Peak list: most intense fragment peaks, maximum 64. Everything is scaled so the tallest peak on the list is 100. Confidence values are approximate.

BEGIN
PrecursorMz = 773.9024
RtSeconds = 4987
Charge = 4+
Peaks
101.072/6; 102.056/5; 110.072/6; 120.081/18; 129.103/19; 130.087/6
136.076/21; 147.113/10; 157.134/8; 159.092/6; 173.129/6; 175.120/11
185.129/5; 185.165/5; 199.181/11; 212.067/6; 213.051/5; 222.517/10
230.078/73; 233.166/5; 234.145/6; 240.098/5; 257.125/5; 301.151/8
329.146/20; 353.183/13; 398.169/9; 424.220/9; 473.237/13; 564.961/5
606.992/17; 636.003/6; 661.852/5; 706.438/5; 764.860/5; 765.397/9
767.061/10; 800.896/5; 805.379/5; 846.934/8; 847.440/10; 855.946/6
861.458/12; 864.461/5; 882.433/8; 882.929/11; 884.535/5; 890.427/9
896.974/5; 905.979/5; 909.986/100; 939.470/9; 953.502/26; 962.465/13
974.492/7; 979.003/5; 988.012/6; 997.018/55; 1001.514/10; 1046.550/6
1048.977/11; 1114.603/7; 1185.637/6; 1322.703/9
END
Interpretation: [Gln->pyro-Glu]-QHPGQLKDNVSSPGGATIHALHVLESGGFR
P(correct): 90%
Mods: cyclisation to pyroglutamate on the N-terminus | Explained intensity: 60% | Protein's organism: Homo sapiens | Neutral mass: 3091.580 Da | Order taken from the database: Q1-V10, G14-I18, L24-F29
Annotated peaks: 101.072 [imm(Q)] | 102.056 [imm(E)] | 110.072 [imm(H)] | 120.081 [imm(F)] | 157.134 [internal-AL-CO] | 175.120 [y1] | 185.129 [internal-AL] | 230.078 [internal-DN] | 301.151 [internal-NVS] | 329.146 [internal-DNV] | 424.220 [y8-NH3++] | 606.992 [y18+++] | 636.003 [y19+++] | 661.852 [y12++] | 765.397 [y7] | 847.440 [y8-NH3] | 861.458 [y17++] | 864.461 [y8] | 909.986 [y18++] | 953.502 [y19++] | 988.012 [y20-H2O++] | 997.018 [y20++] | 1001.514 [y9] | 1114.603 [y10] | 1185.637 [y11] | 1322.703 [y12]

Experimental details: Derived from Homo sapiens. Sample details: material: bladder tissue; method: LC-MS/MS, Q Exactive HF. The fragments were produced by HCD.